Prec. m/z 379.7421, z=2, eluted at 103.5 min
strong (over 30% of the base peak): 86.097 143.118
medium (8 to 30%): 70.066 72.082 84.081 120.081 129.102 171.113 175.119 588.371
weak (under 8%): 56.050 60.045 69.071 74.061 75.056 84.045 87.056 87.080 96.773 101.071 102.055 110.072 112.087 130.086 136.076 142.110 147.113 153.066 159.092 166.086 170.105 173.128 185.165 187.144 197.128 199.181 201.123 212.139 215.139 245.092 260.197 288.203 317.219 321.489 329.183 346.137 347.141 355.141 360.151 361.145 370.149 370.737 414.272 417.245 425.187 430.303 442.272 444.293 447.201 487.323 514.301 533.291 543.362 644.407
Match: (+57.02)-ITGIGLK 45% or (+57.02)-LTGLGLK 45%
Measured neutral mass: 757.470 Da
Fragment matches for the first candidate: 147.113 = y(1), 260.197 = y(2), 317.219 = y(3), 430.303 = y(4), 487.323 = y(5), 588.371 = y(6), 171.113 = b(1), 329.183 = b(3), 129.102 = y(1)-H2O, 130.086 = y(1)-NH3, 143.118 = a(1), 370.737 = precursor-H2O++, 74.061 = imm T, 84.081 = imm K-NH3, 86.097 = imm L/I

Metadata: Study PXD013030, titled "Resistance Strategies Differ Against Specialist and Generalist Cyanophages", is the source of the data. Experimental condition: organism: Synechococcus; treatment: cyanophage infection. The peptides come from proteins digested with trypsin. Measured on Q Exactive (HCD).